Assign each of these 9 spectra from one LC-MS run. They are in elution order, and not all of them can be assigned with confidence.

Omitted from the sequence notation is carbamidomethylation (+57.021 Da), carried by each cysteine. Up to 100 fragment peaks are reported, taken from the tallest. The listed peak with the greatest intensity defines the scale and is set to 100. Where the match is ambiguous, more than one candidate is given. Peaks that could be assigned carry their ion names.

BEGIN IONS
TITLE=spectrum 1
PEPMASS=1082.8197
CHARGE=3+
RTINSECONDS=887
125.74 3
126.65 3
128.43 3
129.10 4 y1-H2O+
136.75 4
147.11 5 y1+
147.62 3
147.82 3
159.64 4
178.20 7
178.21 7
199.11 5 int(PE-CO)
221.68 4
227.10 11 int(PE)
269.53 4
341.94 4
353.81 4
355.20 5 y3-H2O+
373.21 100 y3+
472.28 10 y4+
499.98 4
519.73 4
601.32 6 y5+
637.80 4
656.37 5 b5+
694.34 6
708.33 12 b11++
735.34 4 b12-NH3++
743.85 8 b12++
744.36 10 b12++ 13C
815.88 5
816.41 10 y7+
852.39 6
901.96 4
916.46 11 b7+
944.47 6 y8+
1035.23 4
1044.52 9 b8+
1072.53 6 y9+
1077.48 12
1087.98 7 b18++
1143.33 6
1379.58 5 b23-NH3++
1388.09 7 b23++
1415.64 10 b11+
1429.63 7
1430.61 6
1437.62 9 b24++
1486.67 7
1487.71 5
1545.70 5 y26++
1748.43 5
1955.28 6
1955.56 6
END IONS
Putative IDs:
* RKELEMEQQNEASEENNDQQSQEVPEK (prob. 98%)
Modified residues: none
Formula: C129H208N40O56S
Error: -0.2 ppm
Organism: Homo sapiens

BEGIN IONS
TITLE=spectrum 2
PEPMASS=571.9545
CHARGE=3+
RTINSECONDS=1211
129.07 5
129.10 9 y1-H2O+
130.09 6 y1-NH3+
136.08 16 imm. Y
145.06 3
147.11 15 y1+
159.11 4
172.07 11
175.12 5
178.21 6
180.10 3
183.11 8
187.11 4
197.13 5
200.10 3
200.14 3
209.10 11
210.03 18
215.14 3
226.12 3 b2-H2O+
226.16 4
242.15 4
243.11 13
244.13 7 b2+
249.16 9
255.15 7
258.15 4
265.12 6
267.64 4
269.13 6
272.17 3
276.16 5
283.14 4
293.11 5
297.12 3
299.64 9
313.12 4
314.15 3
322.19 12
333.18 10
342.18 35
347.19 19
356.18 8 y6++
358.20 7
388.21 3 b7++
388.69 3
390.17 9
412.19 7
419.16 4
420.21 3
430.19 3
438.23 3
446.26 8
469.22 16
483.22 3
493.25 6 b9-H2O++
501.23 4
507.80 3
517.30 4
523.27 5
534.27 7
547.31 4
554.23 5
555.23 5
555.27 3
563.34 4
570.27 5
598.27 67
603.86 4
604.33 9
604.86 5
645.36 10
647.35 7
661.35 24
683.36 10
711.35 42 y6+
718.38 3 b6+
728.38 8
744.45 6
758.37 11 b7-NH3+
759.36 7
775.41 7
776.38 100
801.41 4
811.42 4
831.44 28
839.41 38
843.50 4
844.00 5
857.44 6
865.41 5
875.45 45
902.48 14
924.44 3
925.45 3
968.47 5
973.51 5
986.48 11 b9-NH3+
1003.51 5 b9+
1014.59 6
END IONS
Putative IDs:
* KDVLDFGDLTYGGWK (prob. 90%)
Modified residues: none
Formula: C80H116N18O24
Error: +0.4 ppm
Organism: Homo sapiens

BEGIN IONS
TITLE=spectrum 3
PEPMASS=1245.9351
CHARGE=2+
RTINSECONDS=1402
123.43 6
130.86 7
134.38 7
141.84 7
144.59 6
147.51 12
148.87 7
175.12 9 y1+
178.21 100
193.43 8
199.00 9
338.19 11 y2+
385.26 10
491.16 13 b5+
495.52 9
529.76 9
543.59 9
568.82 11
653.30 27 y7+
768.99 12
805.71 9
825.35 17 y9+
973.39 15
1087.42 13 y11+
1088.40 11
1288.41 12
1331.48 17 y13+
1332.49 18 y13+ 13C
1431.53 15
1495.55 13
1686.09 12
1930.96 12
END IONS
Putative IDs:
* GGM[+15.9949]NDDEDFYDEDM[+15.9949]GDGGGGSYR (prob. 90%)
Modified residues: oxidation on M3 and oxidation on M14
Formula: C98H135N27O46S2
Error: +2.4 ppm
Organism: Homo sapiens

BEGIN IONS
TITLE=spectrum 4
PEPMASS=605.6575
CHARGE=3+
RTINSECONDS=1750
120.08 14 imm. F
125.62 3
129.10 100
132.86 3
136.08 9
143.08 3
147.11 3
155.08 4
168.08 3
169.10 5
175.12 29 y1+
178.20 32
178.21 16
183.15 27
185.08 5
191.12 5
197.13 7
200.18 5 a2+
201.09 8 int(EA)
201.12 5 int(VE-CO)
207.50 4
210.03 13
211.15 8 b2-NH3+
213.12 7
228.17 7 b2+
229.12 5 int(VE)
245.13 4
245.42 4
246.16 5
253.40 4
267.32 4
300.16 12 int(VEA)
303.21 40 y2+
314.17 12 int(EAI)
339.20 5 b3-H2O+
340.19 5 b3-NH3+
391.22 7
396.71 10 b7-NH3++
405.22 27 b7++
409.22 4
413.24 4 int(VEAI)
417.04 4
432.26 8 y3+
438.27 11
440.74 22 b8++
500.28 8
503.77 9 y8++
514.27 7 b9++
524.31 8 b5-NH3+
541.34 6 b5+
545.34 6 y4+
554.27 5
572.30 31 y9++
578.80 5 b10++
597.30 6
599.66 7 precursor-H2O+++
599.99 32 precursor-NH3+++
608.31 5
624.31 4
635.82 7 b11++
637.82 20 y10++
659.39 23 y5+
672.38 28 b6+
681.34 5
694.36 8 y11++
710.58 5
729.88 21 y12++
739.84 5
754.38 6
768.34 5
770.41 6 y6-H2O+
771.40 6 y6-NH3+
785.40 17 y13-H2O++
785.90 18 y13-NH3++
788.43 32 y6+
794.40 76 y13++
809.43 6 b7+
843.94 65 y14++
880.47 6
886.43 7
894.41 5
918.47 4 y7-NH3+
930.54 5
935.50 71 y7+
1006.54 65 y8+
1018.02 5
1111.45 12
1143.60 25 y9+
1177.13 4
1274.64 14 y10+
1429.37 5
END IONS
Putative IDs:
* KVEAIMHAFENLEKR (prob. 99%)
Modified residues: none
Formula: C80H131N23O23S
Error: -0.1 ppm
Organism: Homo sapiens

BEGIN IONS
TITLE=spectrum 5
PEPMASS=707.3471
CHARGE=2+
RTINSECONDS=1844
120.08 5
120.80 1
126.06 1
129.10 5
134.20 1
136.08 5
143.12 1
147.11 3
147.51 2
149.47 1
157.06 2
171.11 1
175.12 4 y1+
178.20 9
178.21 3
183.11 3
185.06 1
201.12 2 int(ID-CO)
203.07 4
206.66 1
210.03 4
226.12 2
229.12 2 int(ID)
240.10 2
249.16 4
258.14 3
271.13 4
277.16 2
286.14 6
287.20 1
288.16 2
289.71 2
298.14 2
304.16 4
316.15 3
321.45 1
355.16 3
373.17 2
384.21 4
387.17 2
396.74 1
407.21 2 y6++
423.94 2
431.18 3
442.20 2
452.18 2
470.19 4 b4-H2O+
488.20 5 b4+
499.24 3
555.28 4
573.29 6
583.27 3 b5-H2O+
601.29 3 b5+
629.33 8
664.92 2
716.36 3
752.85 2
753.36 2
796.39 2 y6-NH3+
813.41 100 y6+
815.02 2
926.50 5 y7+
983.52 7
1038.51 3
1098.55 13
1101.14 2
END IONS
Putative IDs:
* RCGNICHIDLR (prob. 30%)

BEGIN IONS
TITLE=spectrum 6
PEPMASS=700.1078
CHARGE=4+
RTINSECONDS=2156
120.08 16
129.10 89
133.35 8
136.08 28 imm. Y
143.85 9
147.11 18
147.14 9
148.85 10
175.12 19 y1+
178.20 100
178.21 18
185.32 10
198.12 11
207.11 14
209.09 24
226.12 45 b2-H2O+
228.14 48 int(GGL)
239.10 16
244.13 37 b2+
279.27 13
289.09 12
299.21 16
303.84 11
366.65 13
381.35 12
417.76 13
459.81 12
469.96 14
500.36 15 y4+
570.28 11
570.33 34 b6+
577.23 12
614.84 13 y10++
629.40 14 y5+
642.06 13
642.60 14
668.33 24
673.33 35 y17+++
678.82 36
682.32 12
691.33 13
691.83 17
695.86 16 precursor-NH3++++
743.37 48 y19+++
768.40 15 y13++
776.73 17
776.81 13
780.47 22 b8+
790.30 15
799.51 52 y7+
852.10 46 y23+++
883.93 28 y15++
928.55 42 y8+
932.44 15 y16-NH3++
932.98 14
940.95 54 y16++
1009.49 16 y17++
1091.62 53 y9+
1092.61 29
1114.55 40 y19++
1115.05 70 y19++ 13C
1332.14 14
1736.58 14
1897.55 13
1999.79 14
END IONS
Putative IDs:
* DKGGLVPLHNACSYGHYEVAELLVR (prob. 99%)
Modified residues: only the fixed ones
Formula: C124H193N35O37S
Error: +0.1 ppm
Organism: Homo sapiens

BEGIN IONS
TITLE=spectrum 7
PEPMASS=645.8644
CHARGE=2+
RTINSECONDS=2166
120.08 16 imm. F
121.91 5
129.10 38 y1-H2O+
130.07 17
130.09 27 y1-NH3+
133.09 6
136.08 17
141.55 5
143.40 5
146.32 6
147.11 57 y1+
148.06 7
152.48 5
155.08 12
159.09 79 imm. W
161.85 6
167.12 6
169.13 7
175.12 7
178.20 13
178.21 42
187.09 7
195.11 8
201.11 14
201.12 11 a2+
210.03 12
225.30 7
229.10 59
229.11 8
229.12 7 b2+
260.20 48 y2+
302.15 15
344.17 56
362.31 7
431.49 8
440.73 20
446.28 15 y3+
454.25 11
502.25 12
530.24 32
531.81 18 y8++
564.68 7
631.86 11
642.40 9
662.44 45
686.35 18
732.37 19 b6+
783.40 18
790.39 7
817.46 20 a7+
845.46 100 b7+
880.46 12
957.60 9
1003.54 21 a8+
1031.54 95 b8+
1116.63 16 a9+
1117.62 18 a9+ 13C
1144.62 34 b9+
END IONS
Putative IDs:
* IDREFALWLK (prob. 98%)
Modified residues: none
Formula: C62H95N15O15
Error: +0.8 ppm
Organism: Homo sapiens

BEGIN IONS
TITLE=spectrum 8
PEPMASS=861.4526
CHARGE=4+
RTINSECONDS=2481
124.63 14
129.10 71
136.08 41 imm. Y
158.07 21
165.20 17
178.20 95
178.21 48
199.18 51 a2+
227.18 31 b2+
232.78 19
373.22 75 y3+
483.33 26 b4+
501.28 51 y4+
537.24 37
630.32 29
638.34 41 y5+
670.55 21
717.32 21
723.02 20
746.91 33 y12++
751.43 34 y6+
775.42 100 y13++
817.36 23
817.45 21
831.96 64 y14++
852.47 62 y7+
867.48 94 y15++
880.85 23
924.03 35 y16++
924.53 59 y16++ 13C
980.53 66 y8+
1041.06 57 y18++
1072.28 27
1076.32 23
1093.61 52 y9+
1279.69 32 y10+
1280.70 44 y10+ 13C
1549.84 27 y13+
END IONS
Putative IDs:
* ILKQPSTQSDTYSM[+15.9949]LALGNVWLQTLHQPTR (prob. 99%)
Modified residues: oxidation on M14
Formula: C152H244N42O47S
Error: +2.8 ppm
Organism: Homo sapiens

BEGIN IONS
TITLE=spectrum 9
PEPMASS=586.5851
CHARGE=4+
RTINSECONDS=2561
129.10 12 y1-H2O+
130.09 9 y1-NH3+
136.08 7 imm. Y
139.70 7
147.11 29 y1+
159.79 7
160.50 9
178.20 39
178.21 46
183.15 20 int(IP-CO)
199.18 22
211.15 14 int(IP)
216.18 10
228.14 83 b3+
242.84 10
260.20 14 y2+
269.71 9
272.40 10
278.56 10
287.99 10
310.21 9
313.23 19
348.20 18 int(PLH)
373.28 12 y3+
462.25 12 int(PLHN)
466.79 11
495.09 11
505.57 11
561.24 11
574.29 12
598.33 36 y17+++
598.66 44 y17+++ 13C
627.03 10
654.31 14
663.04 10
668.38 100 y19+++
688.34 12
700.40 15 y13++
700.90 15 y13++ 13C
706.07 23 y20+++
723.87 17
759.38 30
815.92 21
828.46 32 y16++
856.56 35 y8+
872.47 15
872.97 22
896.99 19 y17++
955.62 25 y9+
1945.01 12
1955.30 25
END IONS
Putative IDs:
* GGLIPLHNAASYGHVDIAALLIK (prob. 90%)
Modified residues: none
Formula: C108H175N29O29
Error: +0.1 ppm
Organism: Homo sapiens

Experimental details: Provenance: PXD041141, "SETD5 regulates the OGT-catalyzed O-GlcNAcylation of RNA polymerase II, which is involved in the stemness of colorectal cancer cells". The sample was taken from Homo sapiens. The study asks how SETD5 drives stemness of colorectal cancer cells and whether it mediates OGT-catalyzed O-GlcNAcylation of RNA polymerase II. For mass spectrometry, Flag-tagged SETD5 was expressed in HEK293T cells together with OGT under OGA inhibitor (Thiamet-G) treatment, immunoprecipitated, and gel-digested to map its O-GlcNAcylation sites. Sample conditions: material: cells; genotype: overexpression of Flag-tagged SETD5 and OGT; treatment: Thiamet-G (OGA inhibitor); extract: anti-FLAG immunoprecipitation, SETD5 gel band in-gel tryptic digest. Enzyme used for proteolysis: trypsin. The peptide ions were fragmented by HCD; the mass spectrometer was Orbitrap Fusion Lumos.